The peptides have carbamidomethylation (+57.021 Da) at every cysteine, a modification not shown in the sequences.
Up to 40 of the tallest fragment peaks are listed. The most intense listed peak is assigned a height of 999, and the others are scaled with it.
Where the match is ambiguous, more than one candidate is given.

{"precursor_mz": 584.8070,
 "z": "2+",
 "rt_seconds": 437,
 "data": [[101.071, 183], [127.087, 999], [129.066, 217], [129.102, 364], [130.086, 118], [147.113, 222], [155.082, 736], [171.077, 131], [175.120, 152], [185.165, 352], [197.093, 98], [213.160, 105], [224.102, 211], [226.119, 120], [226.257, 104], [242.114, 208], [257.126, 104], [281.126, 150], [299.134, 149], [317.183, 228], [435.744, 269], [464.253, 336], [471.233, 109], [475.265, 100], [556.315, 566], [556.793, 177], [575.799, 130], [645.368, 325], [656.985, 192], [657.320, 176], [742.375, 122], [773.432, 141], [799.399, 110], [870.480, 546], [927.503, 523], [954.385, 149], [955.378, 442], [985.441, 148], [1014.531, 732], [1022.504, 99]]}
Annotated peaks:
147.113  y1
475.265  y4
645.368  y6
773.432  y7
870.480  y8
435.744  y8²⁺
927.503  y9
464.253  y9²⁺
1014.531  y10
155.082  b2
242.114  b3
299.134  b4
1022.504  b11
129.102  y1-H2O
130.086  y1-NH3
224.102  b3-H2O
281.126  b4-H2O
127.087  a2
575.799  precursor-H2O²⁺
226.119  PQ internal
101.071  Imm-Q
Sequence: GPSGPQGIRGDK, 99%
Modifications: none
Formula: C48H81N17O17
Monoisotopic mass: 1167.5996 Da
Share of listed intensity explained: 64%
Cleavages seen: 7 of 11
Taxon: Homo sapiens
Measured neutral mass: 1167.599 Da

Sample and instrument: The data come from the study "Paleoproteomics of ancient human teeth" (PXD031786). The sample originates from Homo sapiens. Metaproteomes of ancient human teeth from historic sites were characterised by shotgun proteomics to identify human and microbial proteins and their origins. Several teeth were each analysed as multiple sub-samples, using an iterative database search strategy. The sample: material: ancient tooth. Peptides were generated by digestion with trypsin. Instrument: Orbitrap Exploris 480.